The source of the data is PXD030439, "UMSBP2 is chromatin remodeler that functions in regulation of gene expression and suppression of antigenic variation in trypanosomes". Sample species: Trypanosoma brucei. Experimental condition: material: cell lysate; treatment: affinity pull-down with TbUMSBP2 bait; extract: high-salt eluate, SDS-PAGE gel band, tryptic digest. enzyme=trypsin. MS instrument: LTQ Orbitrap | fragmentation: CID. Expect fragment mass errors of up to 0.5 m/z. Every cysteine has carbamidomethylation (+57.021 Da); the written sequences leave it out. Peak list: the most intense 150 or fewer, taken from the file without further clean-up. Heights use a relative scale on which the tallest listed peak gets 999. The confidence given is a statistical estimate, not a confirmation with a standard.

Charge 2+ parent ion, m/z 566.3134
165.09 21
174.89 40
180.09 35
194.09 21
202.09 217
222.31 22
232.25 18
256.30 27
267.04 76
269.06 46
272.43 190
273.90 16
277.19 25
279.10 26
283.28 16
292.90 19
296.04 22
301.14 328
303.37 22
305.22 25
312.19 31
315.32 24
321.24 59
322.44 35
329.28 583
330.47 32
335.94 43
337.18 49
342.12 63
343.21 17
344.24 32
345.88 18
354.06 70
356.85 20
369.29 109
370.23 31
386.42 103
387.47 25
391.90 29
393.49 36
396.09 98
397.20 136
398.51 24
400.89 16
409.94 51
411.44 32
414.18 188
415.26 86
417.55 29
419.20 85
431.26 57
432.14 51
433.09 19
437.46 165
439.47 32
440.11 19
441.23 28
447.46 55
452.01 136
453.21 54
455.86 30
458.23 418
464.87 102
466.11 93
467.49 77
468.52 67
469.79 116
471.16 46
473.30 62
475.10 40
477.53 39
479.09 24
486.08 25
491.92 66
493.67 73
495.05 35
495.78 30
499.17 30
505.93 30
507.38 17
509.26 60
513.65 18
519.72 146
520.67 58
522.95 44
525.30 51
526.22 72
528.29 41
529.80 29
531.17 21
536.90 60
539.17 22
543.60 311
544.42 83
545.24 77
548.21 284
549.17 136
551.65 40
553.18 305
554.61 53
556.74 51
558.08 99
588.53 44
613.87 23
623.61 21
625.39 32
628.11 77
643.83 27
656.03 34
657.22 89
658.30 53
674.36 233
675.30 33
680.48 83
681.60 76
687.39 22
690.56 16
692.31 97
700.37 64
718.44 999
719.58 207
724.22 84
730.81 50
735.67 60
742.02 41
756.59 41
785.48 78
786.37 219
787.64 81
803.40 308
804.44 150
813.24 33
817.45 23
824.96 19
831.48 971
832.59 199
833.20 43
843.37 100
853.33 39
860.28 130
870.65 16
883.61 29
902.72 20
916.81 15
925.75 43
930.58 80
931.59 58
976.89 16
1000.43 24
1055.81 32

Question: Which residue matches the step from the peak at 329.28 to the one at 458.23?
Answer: It works out to 128.95, which fits glutamate (E) (residue mass 129.04).

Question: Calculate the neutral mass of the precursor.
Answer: 1130.612 Da, where the mass equals 2 times (m/z − 1.00728).

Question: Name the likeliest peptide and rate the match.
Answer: SNVLFIEGPR (99%)

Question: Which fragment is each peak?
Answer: b2+ = 202.09, b3+ = 301.14, y3-NH3+ = 312.19, y3+ = 329.28, b4-NH3+ = 397.20, b4+ = 414.18, y4-NH3+ = 441.23, y4+ = 458.23, b6+ = 674.36, b6+ M+1 = 675.30, y6-H2O+ = 700.37, y6+ = 718.44, y6+ M+1 = 719.58, b7-H2O+ = 785.48, b7-NH3+ = 786.37, b7+ = 803.40, b7+ M+1 = 804.44, y7+ = 831.48, y7+ M+1 = 832.59, b8-NH3+ = 843.37, y8+ = 930.58, y8+ M+1 = 931.59

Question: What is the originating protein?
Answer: RNA-binding protein (Tb11.01.5680, Q382C8), residues 438 to 447.